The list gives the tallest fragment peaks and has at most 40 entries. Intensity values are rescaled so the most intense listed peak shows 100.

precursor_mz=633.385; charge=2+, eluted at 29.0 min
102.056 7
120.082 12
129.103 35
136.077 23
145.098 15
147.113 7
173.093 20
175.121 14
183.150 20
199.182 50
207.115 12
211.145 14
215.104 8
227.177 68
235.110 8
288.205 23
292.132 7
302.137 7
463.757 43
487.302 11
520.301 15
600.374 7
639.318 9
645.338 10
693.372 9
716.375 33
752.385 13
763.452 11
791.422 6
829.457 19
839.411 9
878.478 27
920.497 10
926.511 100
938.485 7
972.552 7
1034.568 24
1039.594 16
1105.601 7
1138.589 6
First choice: LILPIANQDLR
Conf.: very high
Next best: none found
Modified residues: none | Elemental formula: C57H100N16O16 | Share of listed intensity explained: 57% | Bonds covered: 7 of 10
Peak annotations:
mz,ion
175.121,y1
183.150,LP-CO internal
199.182,a2
211.145,LP internal
227.177,b2
288.205,y2
463.757,y8++
520.301,y9++
645.338,y5
716.375,y6
829.457,y7
926.511,y8
1039.594,y9

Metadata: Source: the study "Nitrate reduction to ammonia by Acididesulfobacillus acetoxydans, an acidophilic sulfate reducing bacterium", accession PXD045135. Taxon: Acididesulfobacillus acetoxydans. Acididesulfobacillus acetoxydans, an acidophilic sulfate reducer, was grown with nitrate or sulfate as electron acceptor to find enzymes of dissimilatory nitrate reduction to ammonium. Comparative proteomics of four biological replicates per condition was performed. Sample details: strain: DSM 29876; material: cells; medium: anoxic basal medium with glycerol and yeast extract; time: mid-exponential phase; treatment: nitrate as electron acceptor (20 mM nitrate). Digestion enzyme: trypsin. The fragmentation method was HCD, and the measurements were made on Orbitrap Exploris 480.